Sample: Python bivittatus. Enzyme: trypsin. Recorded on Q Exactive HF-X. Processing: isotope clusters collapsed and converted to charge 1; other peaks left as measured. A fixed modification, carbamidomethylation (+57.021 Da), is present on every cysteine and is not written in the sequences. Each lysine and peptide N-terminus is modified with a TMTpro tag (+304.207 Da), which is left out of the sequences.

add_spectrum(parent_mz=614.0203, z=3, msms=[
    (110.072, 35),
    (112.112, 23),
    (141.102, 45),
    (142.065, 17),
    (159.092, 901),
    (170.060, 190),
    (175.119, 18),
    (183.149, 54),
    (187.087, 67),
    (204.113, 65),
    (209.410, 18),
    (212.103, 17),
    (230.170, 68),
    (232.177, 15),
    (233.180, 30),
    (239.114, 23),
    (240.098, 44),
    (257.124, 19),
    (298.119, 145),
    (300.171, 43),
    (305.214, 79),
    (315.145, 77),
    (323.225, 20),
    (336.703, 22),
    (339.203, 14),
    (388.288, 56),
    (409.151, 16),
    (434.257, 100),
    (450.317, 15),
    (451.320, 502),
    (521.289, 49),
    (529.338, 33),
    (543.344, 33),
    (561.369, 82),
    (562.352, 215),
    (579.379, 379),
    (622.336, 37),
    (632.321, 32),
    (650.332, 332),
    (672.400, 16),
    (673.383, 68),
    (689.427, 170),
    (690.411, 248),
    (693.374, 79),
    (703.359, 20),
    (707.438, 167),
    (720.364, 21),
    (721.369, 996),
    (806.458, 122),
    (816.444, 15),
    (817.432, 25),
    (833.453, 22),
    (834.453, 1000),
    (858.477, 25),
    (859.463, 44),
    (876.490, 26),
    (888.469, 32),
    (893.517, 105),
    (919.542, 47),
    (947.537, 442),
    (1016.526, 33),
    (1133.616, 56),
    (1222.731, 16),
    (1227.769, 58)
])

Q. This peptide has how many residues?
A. Residues: 10.

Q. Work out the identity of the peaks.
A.
| m/z | ion |
|---|---|
| 451.320 | y1 +K |
| 579.379 | y2 +Q |
| 707.438 | y3 +Q |
| 893.517 | y4 +W |
| 434.257 | b1 +E |
| 521.289 | b2 +S |
| 650.332 | b3 +E |
| 721.369 | b4 +A |
| 834.453 | b5 +L |
| 947.537 | b6 +L |
| 1133.616 | b7 +W |
| 561.369 | y2-H2O |
| 562.352 | y2-NH3 |
| 689.427 | y3-H2O |
| 690.411 | y3-NH3 |
| 876.490 | y4-NH3 |
| 632.321 | b3-H2O |
| 703.359 | b4-H2O |
| 816.444 | b5-H2O |
| 622.336 | a3 |
| 693.374 | a4 |
| 806.458 | a5 |
| 919.542 | a6 |
| 257.124 | internal QQ |
| 300.171 | internal LW |
| 315.145 | internal WQ |
| 159.092 | Imm-W |
| 305.214 | intact tag |

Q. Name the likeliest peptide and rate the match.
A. ESEALLWQQK
Conf.: confident, 99%
Other contenders: none in contention